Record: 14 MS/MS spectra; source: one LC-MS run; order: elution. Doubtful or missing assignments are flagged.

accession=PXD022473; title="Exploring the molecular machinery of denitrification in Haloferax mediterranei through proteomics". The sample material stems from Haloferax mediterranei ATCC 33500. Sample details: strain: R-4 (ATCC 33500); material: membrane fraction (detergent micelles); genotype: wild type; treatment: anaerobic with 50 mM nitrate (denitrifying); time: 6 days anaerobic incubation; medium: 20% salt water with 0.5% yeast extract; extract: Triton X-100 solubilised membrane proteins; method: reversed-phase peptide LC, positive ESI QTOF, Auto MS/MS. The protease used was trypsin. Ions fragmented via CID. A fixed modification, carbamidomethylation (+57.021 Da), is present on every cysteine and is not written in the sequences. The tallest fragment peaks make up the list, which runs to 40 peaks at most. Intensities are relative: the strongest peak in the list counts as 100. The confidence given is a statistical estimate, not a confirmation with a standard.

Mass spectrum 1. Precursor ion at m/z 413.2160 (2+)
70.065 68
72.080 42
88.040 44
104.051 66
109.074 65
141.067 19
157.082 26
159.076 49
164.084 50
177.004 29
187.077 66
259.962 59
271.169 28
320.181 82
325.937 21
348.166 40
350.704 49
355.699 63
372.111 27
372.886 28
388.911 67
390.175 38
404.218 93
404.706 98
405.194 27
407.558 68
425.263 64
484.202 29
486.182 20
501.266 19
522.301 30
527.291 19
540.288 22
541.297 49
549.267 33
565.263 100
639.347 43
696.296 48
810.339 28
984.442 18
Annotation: 425.263 = y3, 540.288 = y4, 639.347 = y5, 320.181 = y5++, 355.699 = y6++, 88.040 = a1, 159.076 = a2, 404.706 = p-NH3++, 72.080 = immonium V
Rank 1: DAVDHLR
Confidence in the match: leaning

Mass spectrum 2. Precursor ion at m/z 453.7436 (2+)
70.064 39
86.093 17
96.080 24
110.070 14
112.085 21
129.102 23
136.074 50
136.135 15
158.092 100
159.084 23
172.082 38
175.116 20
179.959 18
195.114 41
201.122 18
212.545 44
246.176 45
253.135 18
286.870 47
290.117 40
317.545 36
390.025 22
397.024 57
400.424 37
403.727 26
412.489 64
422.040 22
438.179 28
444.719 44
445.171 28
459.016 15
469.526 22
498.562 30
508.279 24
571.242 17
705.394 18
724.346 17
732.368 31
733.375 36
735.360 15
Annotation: -
Rank 1: not identified

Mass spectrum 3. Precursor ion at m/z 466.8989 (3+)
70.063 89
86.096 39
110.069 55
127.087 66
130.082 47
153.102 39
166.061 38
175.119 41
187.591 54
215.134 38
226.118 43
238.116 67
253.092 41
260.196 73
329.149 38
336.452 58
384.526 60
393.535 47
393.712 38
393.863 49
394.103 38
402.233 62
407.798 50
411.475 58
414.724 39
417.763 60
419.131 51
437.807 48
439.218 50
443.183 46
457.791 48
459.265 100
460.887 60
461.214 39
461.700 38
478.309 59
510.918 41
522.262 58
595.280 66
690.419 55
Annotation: 175.119 = y1, 459.265 = y4, 393.712 = y7++, 461.700 = b9-H2O++, 460.887 = p-H2O+++, 461.214 = p-NH3+++, 70.063 = immonium P, 86.096 = immonium L/I, 110.069 = immonium H
Rank 1: MVHTSGPTELNGR
Confidence in the match: tentative

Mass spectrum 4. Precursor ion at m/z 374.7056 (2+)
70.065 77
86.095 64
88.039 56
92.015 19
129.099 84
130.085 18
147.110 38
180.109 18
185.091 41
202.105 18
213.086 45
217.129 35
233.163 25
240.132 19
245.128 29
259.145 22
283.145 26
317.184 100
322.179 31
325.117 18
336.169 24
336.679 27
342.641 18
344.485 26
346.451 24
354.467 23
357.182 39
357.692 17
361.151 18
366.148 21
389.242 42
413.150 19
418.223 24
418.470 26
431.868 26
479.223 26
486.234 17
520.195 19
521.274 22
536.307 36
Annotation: -
Rank 1: no reliable match

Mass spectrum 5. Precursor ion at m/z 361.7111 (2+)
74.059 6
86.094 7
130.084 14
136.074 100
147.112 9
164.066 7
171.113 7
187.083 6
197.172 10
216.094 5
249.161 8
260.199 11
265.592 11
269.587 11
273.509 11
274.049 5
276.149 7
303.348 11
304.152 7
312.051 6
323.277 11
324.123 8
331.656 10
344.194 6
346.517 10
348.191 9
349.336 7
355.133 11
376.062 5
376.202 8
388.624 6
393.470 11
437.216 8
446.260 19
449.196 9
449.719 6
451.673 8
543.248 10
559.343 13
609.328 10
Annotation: -
Rank 1: unidentified

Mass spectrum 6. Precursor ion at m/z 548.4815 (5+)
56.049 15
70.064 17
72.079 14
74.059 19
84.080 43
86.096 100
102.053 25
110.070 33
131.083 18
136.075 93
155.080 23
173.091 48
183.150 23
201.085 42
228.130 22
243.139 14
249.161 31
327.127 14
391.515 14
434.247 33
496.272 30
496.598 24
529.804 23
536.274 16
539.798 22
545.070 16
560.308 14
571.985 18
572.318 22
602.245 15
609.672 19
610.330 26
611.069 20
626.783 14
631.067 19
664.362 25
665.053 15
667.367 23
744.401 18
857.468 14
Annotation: 74.059 = y1++, 529.804 = y10++, 496.272 = y14+++, 857.468 = y16++, 571.985 = y16+++, 609.672 = y17+++, 201.085 = b2, 602.245 = b6, 173.091 = a2, 545.070 = p-NH3^5, 155.080 = internal GP, 70.064 = immonium P, 72.079 = immonium V, 84.080 = immonium K-NH3, 86.096 = immonium L/I, 110.070 = immonium H, 136.075 = immonium Y, 572.318 = y16+++ isotope
Rank 1: AEEGNTM(ox)YINIGPHHPATHGVLHVK
Confidence in the match: fairly confident

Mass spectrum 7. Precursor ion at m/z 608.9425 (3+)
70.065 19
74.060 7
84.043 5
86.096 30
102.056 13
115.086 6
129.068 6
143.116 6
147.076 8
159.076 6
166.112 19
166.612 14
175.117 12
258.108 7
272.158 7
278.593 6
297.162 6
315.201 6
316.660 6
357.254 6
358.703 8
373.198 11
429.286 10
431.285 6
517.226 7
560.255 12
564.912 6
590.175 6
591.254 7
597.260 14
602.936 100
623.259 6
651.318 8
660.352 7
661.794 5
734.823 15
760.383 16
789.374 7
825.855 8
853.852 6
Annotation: -
Rank 1: no reliable match

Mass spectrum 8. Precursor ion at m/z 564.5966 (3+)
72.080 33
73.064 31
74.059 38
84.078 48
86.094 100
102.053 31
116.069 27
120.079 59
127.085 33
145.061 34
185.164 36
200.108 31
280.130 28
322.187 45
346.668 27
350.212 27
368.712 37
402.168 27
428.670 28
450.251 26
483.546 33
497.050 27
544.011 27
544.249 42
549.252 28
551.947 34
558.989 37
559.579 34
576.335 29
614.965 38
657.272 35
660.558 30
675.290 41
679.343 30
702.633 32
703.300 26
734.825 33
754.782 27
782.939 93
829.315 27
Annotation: -
Rank 1: no peptide assigned

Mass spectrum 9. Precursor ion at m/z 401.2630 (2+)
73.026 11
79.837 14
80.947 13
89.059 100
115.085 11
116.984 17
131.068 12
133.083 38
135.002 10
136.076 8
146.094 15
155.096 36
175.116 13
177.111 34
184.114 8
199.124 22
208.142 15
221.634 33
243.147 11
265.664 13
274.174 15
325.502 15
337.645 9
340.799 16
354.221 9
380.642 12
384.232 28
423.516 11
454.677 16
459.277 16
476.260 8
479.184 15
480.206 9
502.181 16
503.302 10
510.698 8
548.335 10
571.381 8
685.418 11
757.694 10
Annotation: -
Rank 1: none found

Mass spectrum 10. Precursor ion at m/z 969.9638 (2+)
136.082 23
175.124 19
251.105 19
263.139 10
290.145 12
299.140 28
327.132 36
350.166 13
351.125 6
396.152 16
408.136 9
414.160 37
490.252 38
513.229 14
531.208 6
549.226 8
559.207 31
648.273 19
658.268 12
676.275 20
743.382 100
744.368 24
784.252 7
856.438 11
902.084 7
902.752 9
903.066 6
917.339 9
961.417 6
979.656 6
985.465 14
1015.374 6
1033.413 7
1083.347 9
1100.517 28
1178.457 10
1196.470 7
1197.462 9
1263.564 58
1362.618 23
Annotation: -
Rank 1: not identified

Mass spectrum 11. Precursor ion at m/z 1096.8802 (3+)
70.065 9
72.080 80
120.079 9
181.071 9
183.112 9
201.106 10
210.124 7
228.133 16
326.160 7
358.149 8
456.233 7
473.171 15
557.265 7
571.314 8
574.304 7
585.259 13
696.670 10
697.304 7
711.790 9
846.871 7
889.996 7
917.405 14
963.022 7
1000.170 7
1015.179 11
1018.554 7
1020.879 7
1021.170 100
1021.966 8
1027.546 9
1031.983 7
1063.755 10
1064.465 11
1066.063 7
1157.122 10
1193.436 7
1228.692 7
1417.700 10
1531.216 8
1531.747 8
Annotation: 1228.692 = y12, 963.022 = y18++, 1157.122 = y21++, 1531.216 = y27++, 1021.170 = y27+++, 228.133 = b3, 456.233 = b5, 585.259 = b6, 1018.554 = y19-NH3++, 210.124 = b3-H2O, 1021.966 = b18-H2O++, 70.065 = immonium P, 72.080 = immonium V, 120.079 = immonium F
Rank 1: AGVPMEDM(ox)EFIQFHPTTLPSTGVLITEGVR
Confidence in the match: tentative
Alternative assignments: AGVPM(ox)EDMEFIQFHPTTLPSTGVLITEGVR (doubtful)
Too few site-determining ions to place the modification firmly.

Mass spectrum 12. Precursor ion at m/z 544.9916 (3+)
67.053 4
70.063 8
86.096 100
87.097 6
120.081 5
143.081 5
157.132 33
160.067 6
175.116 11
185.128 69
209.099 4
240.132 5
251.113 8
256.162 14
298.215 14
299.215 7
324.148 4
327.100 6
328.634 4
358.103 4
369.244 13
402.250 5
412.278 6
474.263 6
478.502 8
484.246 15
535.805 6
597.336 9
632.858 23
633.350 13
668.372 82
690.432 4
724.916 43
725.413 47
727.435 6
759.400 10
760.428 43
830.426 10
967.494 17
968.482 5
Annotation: -
Rank 1: no confident match

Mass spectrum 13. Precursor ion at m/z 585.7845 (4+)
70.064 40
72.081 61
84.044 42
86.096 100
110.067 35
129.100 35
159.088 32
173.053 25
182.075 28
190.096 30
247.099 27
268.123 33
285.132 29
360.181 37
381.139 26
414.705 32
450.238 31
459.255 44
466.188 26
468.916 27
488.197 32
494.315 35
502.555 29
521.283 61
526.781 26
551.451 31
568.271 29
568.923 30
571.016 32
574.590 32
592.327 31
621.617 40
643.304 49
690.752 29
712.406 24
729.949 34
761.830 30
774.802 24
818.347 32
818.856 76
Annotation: -
Rank 1: no confident match

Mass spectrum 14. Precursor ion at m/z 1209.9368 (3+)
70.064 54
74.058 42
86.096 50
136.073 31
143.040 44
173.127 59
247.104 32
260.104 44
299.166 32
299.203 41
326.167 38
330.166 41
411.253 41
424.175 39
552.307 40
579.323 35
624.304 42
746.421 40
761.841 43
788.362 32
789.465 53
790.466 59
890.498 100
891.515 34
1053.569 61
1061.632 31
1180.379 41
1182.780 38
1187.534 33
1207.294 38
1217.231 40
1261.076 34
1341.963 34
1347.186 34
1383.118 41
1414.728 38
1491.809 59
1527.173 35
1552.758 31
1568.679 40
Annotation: 579.323 = y5, 789.465 = y7, 890.498 = y8, 1053.569 = y9, 1491.809 = y13, 746.421 = y13++, 552.307 = b6, 326.167 = internal DIP, 70.064 = immonium P, 86.096 = immonium L/I, 136.073 = immonium Y
Rank 1: GLAPNVDFYSASTYYQMDIPIDLYTPIFAVSR
Confidence in the match: tentative